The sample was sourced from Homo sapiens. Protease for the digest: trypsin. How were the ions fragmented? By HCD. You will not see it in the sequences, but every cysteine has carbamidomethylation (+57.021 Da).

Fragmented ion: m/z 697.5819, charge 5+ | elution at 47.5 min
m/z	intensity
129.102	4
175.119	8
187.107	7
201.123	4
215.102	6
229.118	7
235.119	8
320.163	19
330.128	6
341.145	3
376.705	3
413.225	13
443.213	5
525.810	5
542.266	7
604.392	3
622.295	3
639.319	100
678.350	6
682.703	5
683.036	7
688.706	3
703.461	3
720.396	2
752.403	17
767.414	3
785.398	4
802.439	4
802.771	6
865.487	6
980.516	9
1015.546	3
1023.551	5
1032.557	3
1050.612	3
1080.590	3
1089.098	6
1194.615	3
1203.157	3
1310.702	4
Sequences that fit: {"KKPHIVISM(+15.99)PQDFRPVSSIIDVDILPETHR": "99%"}
Modified residues: oxidation on M9
Formula: C156H255N43O45S
Theoretical neutral mass: 3482.8708 Da
Precursor error: +0.7 ppm
Share of listed intensity explained: 89%
Bond coverage: 15 of 29
Protein: Partitioning defective 6 homolog beta (PARD6B, Q9BYG5)
Organism: Homo sapiens
Neutral mass: 3482.873 Da
Order taken from the database: P3-I5, I7-M9, P10-S18, T28-H29
Peak assignments: {"129.10": "b2²⁺", "175.12": "y1", "187.11": "int VS", "201.12": "int IS", "215.10": "int DV", "229.12": "int ID", "235.12": "int PH", "320.16": "y5²⁺", "330.13": "int DVD", "341.15": "int PQD", "376.71": "y6²⁺", "413.23": "y3", "443.21": "int IDVD", "525.81": "b9²⁺", "542.27": "y4", "604.39": "b5", "622.30": "y5-NH3", "639.32": "y5", "688.71": "b18³⁺", "703.46": "b6", "752.40": "y6", "802.44": "b21³⁺", "802.77": "b21³⁺ iso1", "865.49": "y7", "980.52": "y8", "1023.55": "b18-H2O²⁺", "1032.56": "b18²⁺", "1050.61": "b9", "1080.59": "b19-NH3²⁺", "1089.10": "b19²⁺", "1194.62": "y10", "1203.16": "b21²⁺"}